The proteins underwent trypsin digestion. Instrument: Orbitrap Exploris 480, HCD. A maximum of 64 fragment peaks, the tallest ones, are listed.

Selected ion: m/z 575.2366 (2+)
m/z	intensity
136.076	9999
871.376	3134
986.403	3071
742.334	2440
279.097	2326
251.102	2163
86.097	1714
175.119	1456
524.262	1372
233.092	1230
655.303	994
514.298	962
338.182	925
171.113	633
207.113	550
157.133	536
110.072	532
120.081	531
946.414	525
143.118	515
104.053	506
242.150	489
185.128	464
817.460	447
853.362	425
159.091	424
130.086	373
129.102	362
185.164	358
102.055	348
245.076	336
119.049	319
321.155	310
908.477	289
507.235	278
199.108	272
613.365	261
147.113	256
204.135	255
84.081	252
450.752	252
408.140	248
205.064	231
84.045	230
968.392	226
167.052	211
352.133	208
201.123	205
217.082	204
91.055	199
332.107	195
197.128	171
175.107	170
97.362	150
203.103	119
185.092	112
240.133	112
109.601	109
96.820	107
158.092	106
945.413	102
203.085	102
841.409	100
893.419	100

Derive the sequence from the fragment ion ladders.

The precursor appears at m/z 575.2366 with charge 2+; its neutral mass is 1148.459 Da.

We read the y series from the C-terminus, starting from water plus a proton (19.018):
y1 175.119: +156.101 = R
y2 338.182: +163.063 = Y
y3 524.262: +186.080 = W
y4 655.303: +131.041 = M
y5 742.334: +87.031 = S
y6 871.376: +129.042 = E
y7 986.403: +115.027 = D
Last y ion to MH+: 163.06 = Y

b series (read from the N-terminus; start 1.007, a proton):
b2 279.097: +278.090 = a gap (could be D + Y, or F + M, or M + M(+15.99), in either order)
b3 408.140: +129.043 = E

The peptide that matches is YDESMWYR, with a calculated mass of 1148.460 Da.

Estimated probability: 99%
Peak assignments: 84.045 imm E-H2O, 102.055 imm E, 104.053 imm M, 136.076 imm Y, 158.092 y1-NH3, 159.091 imm W, 175.119 y1, 217.082 int ES, 245.076 int DE, 251.102 a2, 279.097 b2, 321.155 y2-NH3, 332.107 int DES, 338.182 y2, 408.140 b3, 507.235 y3-NH3, 524.262 y3, 655.303 y4, 742.334 y5, 853.362 y6-H2O, 871.376 y6, 968.392 y7-H2O, 986.403 y7